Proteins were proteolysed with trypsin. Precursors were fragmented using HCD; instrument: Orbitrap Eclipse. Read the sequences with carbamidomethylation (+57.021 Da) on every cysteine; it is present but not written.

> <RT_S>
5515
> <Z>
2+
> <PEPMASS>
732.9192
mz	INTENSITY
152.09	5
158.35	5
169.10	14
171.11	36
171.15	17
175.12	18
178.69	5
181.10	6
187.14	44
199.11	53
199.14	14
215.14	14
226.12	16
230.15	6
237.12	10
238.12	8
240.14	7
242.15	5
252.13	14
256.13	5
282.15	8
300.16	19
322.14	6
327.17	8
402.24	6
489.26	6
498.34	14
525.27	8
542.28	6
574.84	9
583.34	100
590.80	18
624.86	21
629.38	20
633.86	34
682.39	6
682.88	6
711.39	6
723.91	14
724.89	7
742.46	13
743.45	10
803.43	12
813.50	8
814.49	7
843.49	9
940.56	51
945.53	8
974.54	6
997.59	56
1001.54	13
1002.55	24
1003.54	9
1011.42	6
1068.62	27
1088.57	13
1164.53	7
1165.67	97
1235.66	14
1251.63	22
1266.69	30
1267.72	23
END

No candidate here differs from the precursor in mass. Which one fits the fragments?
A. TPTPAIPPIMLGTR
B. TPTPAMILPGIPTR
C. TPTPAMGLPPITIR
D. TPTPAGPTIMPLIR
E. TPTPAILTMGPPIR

Selected: D, TPTPAGPTIMPLIR. Matched b and y ion counts: 9 for A, 9 for B, 9 for C, 13 for D and 9 for E.

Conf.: 90%
What each peak is: y1 (175.12), y4 (498.34), y5 (629.38), y6 (742.46), y8 (940.56), y9 (997.59), y10 (1068.62), y11 (1165.67), y11++ (583.34), y12++ (633.86), y13++ (682.39), b2 (199.11), b3 (300.16), y12-H2O++ (624.86), b2-H2O (181.10), b3-H2O (282.15), a2 (171.11), p-H2O++ (723.91), int(PA) (169.10), int(TI-CO) (187.14), int(TI) (215.14), int(PAG) (226.12), int(GPT) (256.13), int(TPAG) (327.17)